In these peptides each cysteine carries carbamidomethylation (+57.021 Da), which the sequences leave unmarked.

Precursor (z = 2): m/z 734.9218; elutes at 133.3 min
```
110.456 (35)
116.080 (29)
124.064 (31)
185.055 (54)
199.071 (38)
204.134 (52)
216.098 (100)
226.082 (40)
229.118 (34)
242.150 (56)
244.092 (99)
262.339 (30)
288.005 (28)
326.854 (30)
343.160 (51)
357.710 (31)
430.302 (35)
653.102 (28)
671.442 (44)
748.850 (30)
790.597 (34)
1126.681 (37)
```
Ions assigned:
204.13: y2
216.10: a2
226.08: b2-H2O
229.12: EV internal
242.15: LQ internal
244.09: b2
343.16: b3
430.30: y4
671.44: y6
1126.68: y10
Candidate peptides:
- NEVDLQVLQLLGK (confidence 90%)
Elemental formula: C65H113N17O21; Calculated monoisotopic mass: 1467.8297 Da; Mass error: -0.4 ppm; Explained intensity: 58%; Cleavages seen: 5 of 12; Taxon: Sparus aurata; Residues whose order the peaks leave open: N1-E2, D4-V7, L8-Q9, G12-K13

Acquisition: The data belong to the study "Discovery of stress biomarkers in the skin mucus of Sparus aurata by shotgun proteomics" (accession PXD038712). This sample is of Sparus aurata origin. Recorded for this sample: material: skin mucus; treatment: hypoxia. Digestion was done with trypsin. The instrument in this experiment was Q Exactive.